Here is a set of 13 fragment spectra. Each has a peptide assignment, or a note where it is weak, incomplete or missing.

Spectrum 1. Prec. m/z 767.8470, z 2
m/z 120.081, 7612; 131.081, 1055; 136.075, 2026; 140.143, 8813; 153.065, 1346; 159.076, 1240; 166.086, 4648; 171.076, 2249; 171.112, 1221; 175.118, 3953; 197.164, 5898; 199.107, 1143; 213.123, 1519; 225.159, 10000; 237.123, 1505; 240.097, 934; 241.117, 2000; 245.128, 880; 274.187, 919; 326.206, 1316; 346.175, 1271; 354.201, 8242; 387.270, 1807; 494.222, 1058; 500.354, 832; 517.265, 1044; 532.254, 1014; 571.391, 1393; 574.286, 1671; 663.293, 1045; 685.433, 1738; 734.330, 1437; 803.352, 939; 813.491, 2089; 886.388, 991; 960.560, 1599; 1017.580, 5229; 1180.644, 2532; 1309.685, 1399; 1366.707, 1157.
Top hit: TPFWMASTTSTSAF
Chance of being right: 99%
Not ruled out: none found
Explained intensity: 23%; Bonds covered: 7 of 13
What each peak is: {"y1": 166.086, "y2": 237.123, "b2": 199.107, "b3": 346.175, "b4": 532.254, "b5": 663.293, "b6": 734.330, "y5-H2O": 494.222, "b7-H2O": 803.352, "a2": 171.112, "imm. F": 120.081}

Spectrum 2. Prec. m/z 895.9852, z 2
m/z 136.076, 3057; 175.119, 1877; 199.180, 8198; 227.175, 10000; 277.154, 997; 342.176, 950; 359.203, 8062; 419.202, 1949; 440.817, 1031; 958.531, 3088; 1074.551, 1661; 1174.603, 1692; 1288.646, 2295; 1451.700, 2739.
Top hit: LLIYNTN(deam)SLQTGIPSR
Chance of being right: 85%
Not ruled out: none found
Explained intensity: 90%; Bonds covered: 7 of 15
What each peak is: {"y1": 175.119, "y3": 359.203, "y9": 958.531, "y11": 1174.603, "y12": 1288.646, "y13": 1451.700, "b2": 227.175, "y3-NH3": 342.176, "a2": 199.180, "internal IY": 277.154, "imm. Y": 136.076}

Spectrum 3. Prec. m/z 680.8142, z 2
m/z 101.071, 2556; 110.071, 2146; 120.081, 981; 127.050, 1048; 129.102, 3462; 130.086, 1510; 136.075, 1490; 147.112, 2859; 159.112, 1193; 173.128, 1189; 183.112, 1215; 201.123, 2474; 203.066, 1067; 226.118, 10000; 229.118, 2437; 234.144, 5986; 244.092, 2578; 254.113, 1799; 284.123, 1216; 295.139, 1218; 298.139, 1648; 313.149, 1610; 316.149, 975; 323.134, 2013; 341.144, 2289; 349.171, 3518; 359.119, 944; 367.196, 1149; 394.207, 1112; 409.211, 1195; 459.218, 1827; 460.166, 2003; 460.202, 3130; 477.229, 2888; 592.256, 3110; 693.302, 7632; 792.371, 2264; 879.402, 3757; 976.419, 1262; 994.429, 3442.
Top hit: D(-h2o)GVLDSVTDQDSK
Chance of being right: 85%
Not ruled out: none found
Explained intensity: 83%; Bonds covered: 10 of 12
What each peak is: {"y1": 147.112, "y2": 234.144, "y3": 349.171, "y4": 477.229, "y5": 592.256, "y6": 693.302, "y7": 792.371, "y8": 879.402, "y9": 994.429, "b3": 254.113, "b4": 367.196, "y1-H2O": 129.102, "y1-NH3": 130.086, "y4-H2O": 459.218, "y4-NH3": 460.202, "y9-H2O": 976.419, "a2": 127.050, "a3": 226.118, "internal VT-CO": 173.128, "internal VT-H2O": 183.112, "internal VT": 201.123, "internal DS": 203.066, "internal LD": 229.118, "internal DQ": 244.092, "internal LDS-H2O": 298.139, "internal LDS": 316.149, "internal DQD": 359.119, "internal TDQD": 460.166, "imm. Q": 101.071}

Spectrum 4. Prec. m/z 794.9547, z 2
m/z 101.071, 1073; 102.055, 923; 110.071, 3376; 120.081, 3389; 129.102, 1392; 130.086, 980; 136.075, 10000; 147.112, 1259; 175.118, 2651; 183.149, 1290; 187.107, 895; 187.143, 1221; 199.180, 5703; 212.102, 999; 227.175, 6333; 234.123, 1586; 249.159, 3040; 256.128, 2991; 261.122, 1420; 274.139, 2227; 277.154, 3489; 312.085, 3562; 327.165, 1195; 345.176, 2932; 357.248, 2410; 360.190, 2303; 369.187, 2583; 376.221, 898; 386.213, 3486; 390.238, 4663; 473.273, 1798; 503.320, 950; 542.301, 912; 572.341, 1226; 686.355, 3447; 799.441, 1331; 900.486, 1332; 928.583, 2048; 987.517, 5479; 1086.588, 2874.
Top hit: LIYLVSTLGSGVPNR
Chance of being right: 75%
Not ruled out: none found
What each peak is: {"y1": 175.118, "y3": 386.213, "y5": 542.301, "y7": 686.355, "y8": 799.441, "y9": 900.486, "y10": 987.517, "y11": 1086.588, "b2": 227.175, "b3": 390.238, "b4": 503.320, "y3-NH3": 369.187, "a2": 199.180, "internal VS": 187.107, "internal PN": 212.102, "internal IY-CO": 249.159, "internal IY": 277.154, "internal YLV": 376.221, "imm. Y": 136.075}

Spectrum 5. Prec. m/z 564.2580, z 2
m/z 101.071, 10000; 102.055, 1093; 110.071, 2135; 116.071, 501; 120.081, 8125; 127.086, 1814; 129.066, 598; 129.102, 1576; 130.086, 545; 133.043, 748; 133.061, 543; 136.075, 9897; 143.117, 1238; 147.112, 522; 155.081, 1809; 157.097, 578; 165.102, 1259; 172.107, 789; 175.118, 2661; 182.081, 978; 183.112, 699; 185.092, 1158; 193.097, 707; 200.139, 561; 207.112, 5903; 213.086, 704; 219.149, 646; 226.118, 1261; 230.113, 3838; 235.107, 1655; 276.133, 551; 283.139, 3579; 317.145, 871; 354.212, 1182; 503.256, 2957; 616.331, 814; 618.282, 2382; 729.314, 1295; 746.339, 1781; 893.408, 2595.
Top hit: AYFQN(deam)AQER
Chance of being right: 98%
Not ruled out: none found
Explained intensity: 62%; Bonds covered: 5 of 8
What each peak is: {"y1": 175.118, "y4": 503.256, "y5": 618.282, "y6": 746.339, "y7": 893.408, "b2": 235.107, "y6-NH3": 729.314, "a2": 207.112, "internal FQ": 276.133, "imm. Q": 101.071, "imm. E": 102.055, "imm. F": 120.081, "imm. Y": 136.075}

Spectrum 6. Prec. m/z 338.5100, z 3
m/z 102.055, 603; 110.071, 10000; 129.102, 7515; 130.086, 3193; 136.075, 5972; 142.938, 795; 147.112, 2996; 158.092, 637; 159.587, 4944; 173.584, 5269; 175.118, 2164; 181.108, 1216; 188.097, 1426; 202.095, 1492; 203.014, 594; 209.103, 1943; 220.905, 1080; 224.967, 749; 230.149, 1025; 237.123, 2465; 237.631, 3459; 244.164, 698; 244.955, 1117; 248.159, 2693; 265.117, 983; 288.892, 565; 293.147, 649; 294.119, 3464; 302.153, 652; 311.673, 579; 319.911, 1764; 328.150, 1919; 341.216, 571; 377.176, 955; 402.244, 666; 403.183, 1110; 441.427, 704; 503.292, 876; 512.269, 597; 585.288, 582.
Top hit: HAHGVTYTK
Chance of being right: 99%
Not ruled out: none found
Explained intensity: 65%; Bonds covered: 7 of 8
What each peak is: {"y1": 147.112, "y2": 248.159, "y4": 512.269, "b2": 209.103, "b3^2": 173.584, "b4": 403.183, "b4^2": 202.095, "b6^2": 302.153, "y1-H2O": 129.102, "y1-NH3": 130.086, "y2-H2O": 230.149, "b3-H2O": 328.150, "b6-H2O": 585.288, "b6-H2O^2": 293.147, "a2": 181.108, "internal TY-CO": 237.123, "internal TY": 265.117, "imm. H": 110.071, "imm. Y": 136.075}

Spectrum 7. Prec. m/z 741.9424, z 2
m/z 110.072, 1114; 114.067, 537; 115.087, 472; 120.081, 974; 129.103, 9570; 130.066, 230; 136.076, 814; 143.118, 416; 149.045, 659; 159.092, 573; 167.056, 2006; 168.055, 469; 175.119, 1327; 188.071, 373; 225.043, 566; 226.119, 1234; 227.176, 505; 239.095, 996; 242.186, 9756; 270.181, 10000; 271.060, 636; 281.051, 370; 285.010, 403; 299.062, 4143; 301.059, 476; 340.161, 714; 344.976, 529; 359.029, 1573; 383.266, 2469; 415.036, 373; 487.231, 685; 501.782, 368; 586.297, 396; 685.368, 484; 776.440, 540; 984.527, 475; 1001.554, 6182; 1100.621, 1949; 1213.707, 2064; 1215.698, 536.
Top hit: VAVLVSRTVGPTQR
Chance of being right: 70%
Not ruled out: none found
What each peak is: {"y1": 175.119, "y9": 1001.554, "y10": 1100.621, "y11": 1213.707, "b3": 270.181, "b4": 383.266, "y9-NH3": 984.527, "a2": 143.118, "a3": 242.186}

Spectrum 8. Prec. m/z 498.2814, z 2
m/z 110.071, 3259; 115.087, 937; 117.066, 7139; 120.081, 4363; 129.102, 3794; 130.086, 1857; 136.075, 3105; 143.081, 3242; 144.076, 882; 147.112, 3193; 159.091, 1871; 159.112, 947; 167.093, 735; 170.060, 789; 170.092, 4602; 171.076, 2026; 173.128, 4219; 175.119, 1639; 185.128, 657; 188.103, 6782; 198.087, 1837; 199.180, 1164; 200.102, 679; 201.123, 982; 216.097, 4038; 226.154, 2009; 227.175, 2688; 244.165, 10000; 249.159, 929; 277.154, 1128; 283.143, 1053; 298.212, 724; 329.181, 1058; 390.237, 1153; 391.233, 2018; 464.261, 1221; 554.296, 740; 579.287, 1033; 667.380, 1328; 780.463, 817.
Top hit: (cam)-SAILYFPK
Chance of being right: 70%
Not ruled out: none found
What each peak is: {"y1": 147.112, "y2": 244.165, "y3": 391.233, "y4": 554.296, "y5": 667.380, "y6": 780.463, "b2": 216.097, "b3": 329.181, "y1-H2O": 129.102, "y1-NH3": 130.086, "y2-H2O": 226.154, "b2-H2O": 198.087, "a1": 117.066, "a2": 188.103, "internal AI": 185.128, "internal IL-CO": 199.180, "internal IL": 227.175, "internal LY-CO": 249.159, "internal LY": 277.154, "internal AIL": 298.212, "internal ILY": 390.237, "imm. F": 120.081, "imm. Y": 136.075}

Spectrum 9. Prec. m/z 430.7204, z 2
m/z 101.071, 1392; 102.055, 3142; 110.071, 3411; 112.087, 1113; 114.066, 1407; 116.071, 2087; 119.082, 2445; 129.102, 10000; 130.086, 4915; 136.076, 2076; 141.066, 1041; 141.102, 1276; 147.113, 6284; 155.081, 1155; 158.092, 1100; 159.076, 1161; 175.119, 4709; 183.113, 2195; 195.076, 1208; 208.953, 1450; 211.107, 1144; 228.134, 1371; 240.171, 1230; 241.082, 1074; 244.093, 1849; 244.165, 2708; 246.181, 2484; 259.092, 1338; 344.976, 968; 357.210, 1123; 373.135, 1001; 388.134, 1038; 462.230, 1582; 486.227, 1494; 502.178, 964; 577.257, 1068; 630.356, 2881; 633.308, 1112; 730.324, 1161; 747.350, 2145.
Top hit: INEEEVK
Chance of being right: 90%
Not ruled out: none found
Explained intensity: 45%; Bonds covered: 4 of 6
What each peak is: {"y1": 147.113, "y2": 246.181, "y5": 633.308, "y6": 747.350, "b2": 228.134, "y1-H2O": 129.102, "y1-NH3": 130.086, "y3-H2O": 357.210, "y6-NH3": 730.324, "b2-NH3": 211.107, "internal NEE": 373.135, "internal EEE": 388.134, "internal NEEE": 502.178, "imm. E": 102.055}

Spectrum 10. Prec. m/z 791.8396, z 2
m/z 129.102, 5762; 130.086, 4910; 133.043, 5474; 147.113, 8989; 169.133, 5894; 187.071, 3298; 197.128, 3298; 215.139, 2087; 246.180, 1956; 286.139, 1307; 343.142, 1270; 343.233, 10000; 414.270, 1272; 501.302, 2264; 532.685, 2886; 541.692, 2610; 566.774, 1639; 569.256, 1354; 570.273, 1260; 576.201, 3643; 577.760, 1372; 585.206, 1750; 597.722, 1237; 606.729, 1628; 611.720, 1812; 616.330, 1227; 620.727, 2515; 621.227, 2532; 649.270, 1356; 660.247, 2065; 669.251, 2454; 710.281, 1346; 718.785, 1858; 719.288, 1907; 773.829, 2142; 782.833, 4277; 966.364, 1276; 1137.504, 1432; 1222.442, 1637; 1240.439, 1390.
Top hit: EGVC(cam)PEGSIDSAPVK with a calcium ion in place of two protons (+37.947 Da) (unlocalised)
Chance of being right: 90%
Not ruled out: none found
What each peak is: {"y1": 147.113, "y2": 246.180, "y3": 343.233, "y4": 414.270, "y5": 501.302, "y6": 616.330, "y11": 1137.504, "y11^2": 569.256, "y12^2": 649.270, "b2": 187.071, "b3": 286.139, "b12": 1240.439, "y1-H2O": 129.102, "y1-NH3": 130.086, "b12-H2O": 1222.442, "precursor-H2O^2": 782.833, "internal PV-CO": 169.133, "internal PV": 197.128, "imm. C(cam)": 133.043}

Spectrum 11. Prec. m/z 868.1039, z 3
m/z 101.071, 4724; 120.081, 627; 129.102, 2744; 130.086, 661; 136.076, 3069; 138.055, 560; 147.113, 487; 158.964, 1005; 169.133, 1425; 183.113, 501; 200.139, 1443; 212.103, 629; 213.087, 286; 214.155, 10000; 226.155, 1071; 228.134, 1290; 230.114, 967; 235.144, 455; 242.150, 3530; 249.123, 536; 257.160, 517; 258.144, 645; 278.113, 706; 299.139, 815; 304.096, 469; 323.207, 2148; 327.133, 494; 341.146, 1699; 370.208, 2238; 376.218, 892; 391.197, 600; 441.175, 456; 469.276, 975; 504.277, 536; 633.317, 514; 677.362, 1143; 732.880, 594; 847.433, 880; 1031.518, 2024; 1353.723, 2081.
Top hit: (cam)-AIQVYYNPDQPPKPGMIEGATQK
Chance of being right: 40%
Not ruled out: none found
What each peak is: {"y1": 147.113, "y3": 376.218, "y5": 504.277, "y6": 633.317, "y10": 1031.518, "y13": 1353.723, "y13^2": 677.362, "y16^2": 847.433, "b2": 242.150, "b3": 370.208, "b4": 469.276, "y1-H2O": 129.102, "y1-NH3": 130.086, "y2-H2O": 257.160, "y2-NH3": 258.144, "y14-NH3^2": 732.880, "a1": 101.071, "a2": 214.155, "internal QV-CO": 200.139, "internal NP": 212.103, "internal PD": 213.087, "internal PK": 226.155, "internal QV": 228.134, "internal TQ": 230.114, "internal YN": 278.113, "internal YY-CO": 299.139, "internal PPK": 323.207, "internal YY": 327.133, "internal PDQ": 341.146, "internal QVY": 391.197, "internal YYN": 441.175, "imm. Y": 136.076}

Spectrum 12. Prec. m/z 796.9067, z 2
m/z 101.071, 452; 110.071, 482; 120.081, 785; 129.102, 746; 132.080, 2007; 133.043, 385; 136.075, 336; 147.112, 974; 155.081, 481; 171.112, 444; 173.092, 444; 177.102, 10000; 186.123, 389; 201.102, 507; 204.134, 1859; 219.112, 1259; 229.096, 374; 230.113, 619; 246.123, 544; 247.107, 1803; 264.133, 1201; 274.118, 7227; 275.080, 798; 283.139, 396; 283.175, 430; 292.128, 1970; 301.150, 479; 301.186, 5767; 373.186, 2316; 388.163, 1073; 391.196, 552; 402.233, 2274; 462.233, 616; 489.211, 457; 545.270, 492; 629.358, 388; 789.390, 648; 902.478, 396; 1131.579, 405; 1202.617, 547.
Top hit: (cam)-FSVATQIC(cam)NITPGK
Chance of being right: 70%
Not ruled out: none found
What each peak is: {"y1": 147.112, "y2": 204.134, "y3": 301.186, "y4": 402.233, "y6": 629.358, "y7": 789.390, "y8": 902.478, "y10": 1131.579, "y11": 1202.617, "b2": 292.128, "b3": 391.196, "b4": 462.233, "y1-H2O": 129.102, "y2-H2O": 186.123, "y3-H2O": 283.175, "b2-H2O": 274.118, "b3-H2O": 373.186, "b5-H2O": 545.270, "a1": 177.102, "a2": 264.133, "internal PG": 155.081, "internal VA": 171.112, "internal AT": 173.092, "internal TQ": 230.113, "internal C(cam)N": 275.080, "internal ATQ-H2O": 283.139, "internal ATQ": 301.150, "internal IC(cam)N": 388.163, "internal C(cam)NIT": 489.211, "imm. Q": 101.071, "imm. F": 120.081, "imm. C(cam)": 133.043}

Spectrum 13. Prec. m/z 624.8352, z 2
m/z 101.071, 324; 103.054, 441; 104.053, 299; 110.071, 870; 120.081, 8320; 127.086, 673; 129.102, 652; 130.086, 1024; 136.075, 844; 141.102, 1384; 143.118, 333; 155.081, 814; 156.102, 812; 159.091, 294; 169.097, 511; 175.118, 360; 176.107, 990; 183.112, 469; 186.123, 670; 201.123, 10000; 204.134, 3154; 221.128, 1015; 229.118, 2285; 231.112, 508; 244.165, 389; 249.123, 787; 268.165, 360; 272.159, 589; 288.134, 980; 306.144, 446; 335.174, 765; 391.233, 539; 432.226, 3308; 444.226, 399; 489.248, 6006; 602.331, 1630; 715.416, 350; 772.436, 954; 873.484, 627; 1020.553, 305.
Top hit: DIFTGLIGPM(cam)K
Chance of being right: 40%
Not ruled out: DIFTGLIGPMK(cam) 35%
What each peak is for the first candidate: {"y2": 335.174, "y3": 432.226, "y4": 489.248, "y5": 602.331, "y6": 715.416, "y7": 772.436, "y8": 873.484, "y9": 1020.553, "b2": 229.118, "y1-H2O": 129.102, "y1-NH3": 130.086, "a2": 201.123, "internal GP-CO": 127.086, "internal GP": 155.081, "internal FT-CO": 221.128, "internal FT-H2O": 231.112, "internal FT": 249.123, "internal IGP": 268.165, "internal TGL": 272.159, "internal FTG-H2O": 288.134, "internal FTG": 306.144, "imm. M": 104.053, "imm. F": 120.081}

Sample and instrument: Derived from Rattus norvegicus. The digest was prepared with trypsin.